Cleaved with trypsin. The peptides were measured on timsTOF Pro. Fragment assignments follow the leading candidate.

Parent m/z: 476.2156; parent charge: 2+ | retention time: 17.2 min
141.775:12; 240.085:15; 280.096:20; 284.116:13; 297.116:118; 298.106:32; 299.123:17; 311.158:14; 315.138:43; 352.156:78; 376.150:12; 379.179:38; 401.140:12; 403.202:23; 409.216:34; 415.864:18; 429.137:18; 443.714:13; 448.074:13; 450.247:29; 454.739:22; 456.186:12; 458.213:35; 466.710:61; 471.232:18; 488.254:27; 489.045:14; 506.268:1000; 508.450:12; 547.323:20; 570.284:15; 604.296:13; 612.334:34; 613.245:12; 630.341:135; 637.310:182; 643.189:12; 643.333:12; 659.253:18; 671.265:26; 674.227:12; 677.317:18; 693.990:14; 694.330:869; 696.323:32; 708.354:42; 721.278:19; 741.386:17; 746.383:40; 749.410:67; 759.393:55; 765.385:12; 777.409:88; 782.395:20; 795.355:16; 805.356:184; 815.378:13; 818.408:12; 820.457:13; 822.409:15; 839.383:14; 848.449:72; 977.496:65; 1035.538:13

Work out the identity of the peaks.
y4 (506.268); y6 (694.330); y7-NH3 (805.356); y5 (637.310); b3-H2O (297.116); y3 (409.216); b3-NH3 (298.106); y4-H2O (488.254); b4-NH3 (429.137)

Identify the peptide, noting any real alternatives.
1) EQGMPSFR - 0.99